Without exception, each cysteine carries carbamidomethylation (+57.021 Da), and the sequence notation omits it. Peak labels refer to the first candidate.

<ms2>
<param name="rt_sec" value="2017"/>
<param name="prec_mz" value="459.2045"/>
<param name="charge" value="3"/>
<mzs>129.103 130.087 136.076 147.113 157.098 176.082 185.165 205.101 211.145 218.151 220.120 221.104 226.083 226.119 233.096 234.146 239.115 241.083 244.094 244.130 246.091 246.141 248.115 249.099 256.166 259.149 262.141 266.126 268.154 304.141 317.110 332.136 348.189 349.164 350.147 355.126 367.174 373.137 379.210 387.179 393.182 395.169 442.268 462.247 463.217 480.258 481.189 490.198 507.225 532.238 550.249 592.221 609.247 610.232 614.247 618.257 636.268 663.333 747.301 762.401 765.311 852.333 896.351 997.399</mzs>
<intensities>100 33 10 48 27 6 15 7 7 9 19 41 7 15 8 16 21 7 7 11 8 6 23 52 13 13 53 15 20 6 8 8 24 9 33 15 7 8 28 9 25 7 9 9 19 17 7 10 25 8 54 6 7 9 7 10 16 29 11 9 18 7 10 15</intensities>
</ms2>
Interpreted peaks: {"y1-H2O": 129.103, "y2": 262.141, "y1": 147.113, "y1-NH3": 130.087, "b3": 379.210, "y4": 507.225, "y3": 393.182, "y6": 765.311, "b4": 480.258, "y5": 636.268, "internal EEN-H2O": 355.126, "y8": 997.399, "y6-H2O": 747.301, "y2-H2O": 244.130, "y5-H2O": 618.257, "y7": 896.351, "y4-NH3": 490.198, "b4-H2O": 462.247, "internal QHT-H2O": 349.164, "internal EEN": 373.137, "internal QHT": 367.174}
Ranking:
  IQHTMEENMDK - confident
Modified residues: none; Formula: C55H90N16O21S2; Monoisotopic mass: 1374.5908 Da; Intensity explained: 43%; Protein's organism: Fusobacterium nucleatum; Order taken from the database: I1-H3

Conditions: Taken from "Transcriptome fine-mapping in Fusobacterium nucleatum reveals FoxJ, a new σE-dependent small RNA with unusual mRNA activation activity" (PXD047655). Species: Fusobacterium nucleatum subsp. nucleatum ATCC 23726. Conditions of this sample: strain: ATCC 23726; material: cells; genome: NZ_CP028109.1. Cleaved with trypsin. For these measurements the instrument was Orbitrap Fusion and fragmentation was done by HCD.